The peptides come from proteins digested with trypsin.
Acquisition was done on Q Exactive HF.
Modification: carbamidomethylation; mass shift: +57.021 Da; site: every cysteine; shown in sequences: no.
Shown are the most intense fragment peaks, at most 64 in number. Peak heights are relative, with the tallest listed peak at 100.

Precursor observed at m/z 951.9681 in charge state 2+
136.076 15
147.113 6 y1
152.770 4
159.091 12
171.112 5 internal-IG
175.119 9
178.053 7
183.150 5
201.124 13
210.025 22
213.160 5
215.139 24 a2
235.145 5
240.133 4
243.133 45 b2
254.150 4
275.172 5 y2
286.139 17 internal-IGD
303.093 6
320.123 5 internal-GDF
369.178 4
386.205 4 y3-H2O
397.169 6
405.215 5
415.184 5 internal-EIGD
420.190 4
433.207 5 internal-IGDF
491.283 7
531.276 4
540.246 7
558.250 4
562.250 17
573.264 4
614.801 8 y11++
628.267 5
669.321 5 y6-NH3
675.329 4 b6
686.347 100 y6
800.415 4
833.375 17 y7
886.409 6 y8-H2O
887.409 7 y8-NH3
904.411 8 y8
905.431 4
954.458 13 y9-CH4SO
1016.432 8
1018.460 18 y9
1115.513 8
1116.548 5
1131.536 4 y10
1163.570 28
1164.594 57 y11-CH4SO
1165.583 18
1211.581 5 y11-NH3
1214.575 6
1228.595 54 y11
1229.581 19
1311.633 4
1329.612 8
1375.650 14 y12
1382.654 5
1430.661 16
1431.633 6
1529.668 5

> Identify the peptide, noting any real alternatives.
LEIGDFPINAM(ox)PGQEQK
Match confidence: 99%
Other possibilities: none

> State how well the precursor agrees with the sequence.
The m/z calculates to 951.9669, so the error is +1.2 ppm.

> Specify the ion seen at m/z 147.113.
The ion y1 gives the peak at m/z 147.113; it corresponds to the last residue (K), charge 1+.

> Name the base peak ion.
m/z 686.347 is y6: the last 6 residues (PGQEQK), charge 1+.

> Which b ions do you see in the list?
b2 and b6.